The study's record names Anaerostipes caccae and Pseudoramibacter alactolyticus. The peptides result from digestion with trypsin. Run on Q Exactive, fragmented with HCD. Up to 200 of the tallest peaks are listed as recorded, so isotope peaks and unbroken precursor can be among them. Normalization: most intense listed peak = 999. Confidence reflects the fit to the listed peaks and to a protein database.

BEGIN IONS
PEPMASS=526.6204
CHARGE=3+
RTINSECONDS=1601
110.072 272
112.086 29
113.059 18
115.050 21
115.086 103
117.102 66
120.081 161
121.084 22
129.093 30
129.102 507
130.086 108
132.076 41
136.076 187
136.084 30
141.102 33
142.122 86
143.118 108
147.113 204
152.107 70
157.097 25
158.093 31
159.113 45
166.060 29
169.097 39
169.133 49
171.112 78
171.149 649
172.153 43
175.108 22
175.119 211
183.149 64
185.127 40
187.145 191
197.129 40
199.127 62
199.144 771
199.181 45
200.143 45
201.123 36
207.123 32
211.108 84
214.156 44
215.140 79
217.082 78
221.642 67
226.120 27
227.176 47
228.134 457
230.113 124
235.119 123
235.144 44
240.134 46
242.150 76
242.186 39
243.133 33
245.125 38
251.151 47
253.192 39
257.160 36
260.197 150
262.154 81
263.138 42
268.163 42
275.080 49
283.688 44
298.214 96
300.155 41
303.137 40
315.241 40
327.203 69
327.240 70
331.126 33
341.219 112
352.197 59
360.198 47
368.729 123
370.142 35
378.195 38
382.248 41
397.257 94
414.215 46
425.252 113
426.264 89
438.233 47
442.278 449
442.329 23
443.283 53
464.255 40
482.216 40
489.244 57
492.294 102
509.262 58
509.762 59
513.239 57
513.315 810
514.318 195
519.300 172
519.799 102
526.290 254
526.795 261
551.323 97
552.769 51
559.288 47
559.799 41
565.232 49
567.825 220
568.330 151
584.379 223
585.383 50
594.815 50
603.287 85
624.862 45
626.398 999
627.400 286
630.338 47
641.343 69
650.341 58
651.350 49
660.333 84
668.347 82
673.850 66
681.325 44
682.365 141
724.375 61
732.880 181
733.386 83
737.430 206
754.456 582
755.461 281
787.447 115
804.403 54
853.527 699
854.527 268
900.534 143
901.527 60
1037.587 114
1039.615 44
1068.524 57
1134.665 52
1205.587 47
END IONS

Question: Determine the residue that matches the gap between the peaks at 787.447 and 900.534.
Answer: The spacing comes out at 113.087. That corresponds to leucine or isoleucine (L/I), residue mass 113.084.

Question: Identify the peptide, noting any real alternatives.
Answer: LTDNPHLNLYHLK [0.99]

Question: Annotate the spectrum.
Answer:
147.113 y1
260.197 y2
397.257 y3
787.447 y6
900.534 y7
1037.587 y8
519.300 y8++
567.825 y9++
682.365 y11++
732.880 y12++
215.140 b2
129.102 y1-H2O
130.086 y1-NH3
242.186 y2-H2O
673.850 y11-NH3++
724.375 y12-NH3++
197.129 b2-H2O
187.145 a2
110.072 immonium H
136.076 immonium Y
519.799 y8++ isotope
568.330 y9++ isotope
733.386 y12++ isotope
Another precursor seems to contribute: VVVQIAPAVR [z=2] - y1 175.119, b2 199.144, b3 298.214, y4 442.278, y5 513.315, y6 626.398, y7 754.456, y8 853.527